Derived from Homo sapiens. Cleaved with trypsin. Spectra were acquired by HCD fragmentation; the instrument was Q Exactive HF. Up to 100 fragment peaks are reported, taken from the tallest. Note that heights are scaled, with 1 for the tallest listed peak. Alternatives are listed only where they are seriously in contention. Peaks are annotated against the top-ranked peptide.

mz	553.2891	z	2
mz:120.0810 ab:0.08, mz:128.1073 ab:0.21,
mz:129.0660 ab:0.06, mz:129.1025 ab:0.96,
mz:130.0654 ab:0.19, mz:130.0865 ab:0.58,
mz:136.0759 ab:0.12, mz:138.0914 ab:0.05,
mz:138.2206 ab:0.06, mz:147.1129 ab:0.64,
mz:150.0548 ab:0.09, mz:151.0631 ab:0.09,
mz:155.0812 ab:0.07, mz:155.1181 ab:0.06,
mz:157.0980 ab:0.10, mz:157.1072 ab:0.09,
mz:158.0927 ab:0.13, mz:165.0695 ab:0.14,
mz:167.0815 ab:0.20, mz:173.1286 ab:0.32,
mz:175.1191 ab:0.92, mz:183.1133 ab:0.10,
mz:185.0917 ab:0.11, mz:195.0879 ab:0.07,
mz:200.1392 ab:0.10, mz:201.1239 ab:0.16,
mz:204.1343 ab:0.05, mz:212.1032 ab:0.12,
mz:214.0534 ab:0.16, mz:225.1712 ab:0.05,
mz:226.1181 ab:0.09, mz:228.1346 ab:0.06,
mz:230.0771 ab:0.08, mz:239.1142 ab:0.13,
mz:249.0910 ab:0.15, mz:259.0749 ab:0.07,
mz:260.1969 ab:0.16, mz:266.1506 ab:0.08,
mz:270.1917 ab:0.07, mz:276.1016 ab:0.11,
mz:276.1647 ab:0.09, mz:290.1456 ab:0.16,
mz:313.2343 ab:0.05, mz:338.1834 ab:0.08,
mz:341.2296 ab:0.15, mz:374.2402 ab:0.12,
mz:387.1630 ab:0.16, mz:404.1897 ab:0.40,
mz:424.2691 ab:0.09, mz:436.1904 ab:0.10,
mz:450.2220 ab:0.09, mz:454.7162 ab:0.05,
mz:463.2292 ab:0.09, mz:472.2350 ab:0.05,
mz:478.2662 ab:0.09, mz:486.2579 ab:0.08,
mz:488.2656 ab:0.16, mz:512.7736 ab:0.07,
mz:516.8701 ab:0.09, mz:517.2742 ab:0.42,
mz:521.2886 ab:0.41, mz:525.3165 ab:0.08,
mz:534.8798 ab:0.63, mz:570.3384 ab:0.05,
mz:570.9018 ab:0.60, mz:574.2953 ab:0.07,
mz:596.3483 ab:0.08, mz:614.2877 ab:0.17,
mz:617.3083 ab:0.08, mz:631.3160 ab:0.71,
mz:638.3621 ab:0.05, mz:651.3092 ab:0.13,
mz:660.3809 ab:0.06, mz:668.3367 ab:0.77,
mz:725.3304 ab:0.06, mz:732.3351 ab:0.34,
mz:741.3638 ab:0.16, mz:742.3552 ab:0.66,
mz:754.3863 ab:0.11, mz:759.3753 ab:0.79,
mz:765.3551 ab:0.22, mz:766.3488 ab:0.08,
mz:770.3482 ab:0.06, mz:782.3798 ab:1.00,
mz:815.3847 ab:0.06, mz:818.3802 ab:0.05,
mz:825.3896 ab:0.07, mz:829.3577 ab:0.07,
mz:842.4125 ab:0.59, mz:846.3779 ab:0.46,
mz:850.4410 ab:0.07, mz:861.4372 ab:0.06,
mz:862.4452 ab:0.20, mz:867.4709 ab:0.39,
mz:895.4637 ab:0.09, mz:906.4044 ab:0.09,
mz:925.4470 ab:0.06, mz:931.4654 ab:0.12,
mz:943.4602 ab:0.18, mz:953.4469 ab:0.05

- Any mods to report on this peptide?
  Yes, it has oxidation on M4 and deamidation on N6.

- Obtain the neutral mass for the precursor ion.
  Neutral mass: 1104.564 Da; formula: (m/z − 1.00728) × 2.

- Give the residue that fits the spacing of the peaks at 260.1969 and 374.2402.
  The residue mass of asparagine (N) is 114.0429, which matches the gap of 114.0433.

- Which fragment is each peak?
  147.1129 → y1 +K
260.1969 → y2 +I
374.2402 → y3 +N
270.1917 → b2 +RL
341.2296 → b3 +A
488.2656 → b4 +M[Oxidation]
617.3083 → b5 +E
732.3351 → b6 +N[Deamidated]
846.3779 → b7 +N
129.1025 → y1-H2O
130.0865 → y1-NH3
424.2691 → b4-CH4SO
668.3367 → b6-CH4SO
782.3798 → b7-CH4SO
829.3577 → b7-NH3
895.4637 → b8-CH4SO
313.2343 → a3
818.3802 → a7
521.2886 → prec-CH4SO^2

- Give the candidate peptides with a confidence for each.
  RLAM[Oxidation]EN[Deamidated]NIK [near certain, 99%]

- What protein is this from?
  Lipoamide acyltransferase component of branched-chain alpha-keto acid dehydrogenase complex, mitochondrial (DBT, P11182), residues 179 to 187.